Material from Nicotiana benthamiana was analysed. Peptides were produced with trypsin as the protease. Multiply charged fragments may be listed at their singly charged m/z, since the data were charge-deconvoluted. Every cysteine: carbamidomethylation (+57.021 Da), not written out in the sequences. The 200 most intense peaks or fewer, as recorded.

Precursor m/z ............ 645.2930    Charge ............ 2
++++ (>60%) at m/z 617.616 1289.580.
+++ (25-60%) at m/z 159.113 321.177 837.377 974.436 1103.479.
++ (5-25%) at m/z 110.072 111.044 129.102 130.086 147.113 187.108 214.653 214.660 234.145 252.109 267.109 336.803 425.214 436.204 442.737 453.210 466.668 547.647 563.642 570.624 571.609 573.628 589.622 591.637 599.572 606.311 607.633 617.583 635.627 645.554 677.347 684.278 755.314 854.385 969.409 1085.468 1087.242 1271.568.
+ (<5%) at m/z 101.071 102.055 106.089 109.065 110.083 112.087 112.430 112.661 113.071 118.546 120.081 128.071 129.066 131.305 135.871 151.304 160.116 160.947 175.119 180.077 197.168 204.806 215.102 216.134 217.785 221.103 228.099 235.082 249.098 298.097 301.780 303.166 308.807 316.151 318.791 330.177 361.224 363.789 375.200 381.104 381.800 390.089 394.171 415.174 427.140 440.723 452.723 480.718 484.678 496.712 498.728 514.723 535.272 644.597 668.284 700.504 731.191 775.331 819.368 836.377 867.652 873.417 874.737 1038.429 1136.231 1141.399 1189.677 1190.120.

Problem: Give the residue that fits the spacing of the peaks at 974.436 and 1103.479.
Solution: The gap amounts to 129.043; the matching residue is glutamate (E) at residue mass 129.043.

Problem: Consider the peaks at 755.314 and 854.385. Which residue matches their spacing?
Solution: Peak-to-peak difference 99.071; matches valine (V), residue mass 99.068.

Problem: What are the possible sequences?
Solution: SVEHCAAVDSSK
Reliability: 0.99
Not ruled out: none in contention

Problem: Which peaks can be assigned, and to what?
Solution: 102.055 [E immonium], 110.072 [H immonium], 129.102 [y1-H2O], 130.086 [y1-NH3], 147.113 [y1], 159.113 [a2], 160.116 [a2 iso1], 187.108 [b2], 216.134 [y2-H2O], 234.145 [y2], 303.166 [y3-H2O], 316.151 [b3], 321.177 [y3], 425.214 [a4], 427.140 [internal EHC], 436.204 [y4], 453.210 [b4], 535.272 [y5], 606.311 [y6], 677.347 [y7], 684.278 [b6], 755.314 [b7], 819.368 [y8-H2O], 836.377 [b8-H2O], 837.377 [y8], 854.385 [b8], 969.409 [b9], 974.436 [y9], 1038.429 [b10-H2O], 1085.468 [y10-H2O], 1103.479 [y10], 1289.580 [p]

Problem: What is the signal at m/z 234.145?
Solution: m/z 234.145 is identified as y2, representing the last 2 residues (SK), charge 1+.

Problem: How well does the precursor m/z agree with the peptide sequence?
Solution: The calculated m/z equals 645.2932; accordingly, the error equals -0.2 ppm.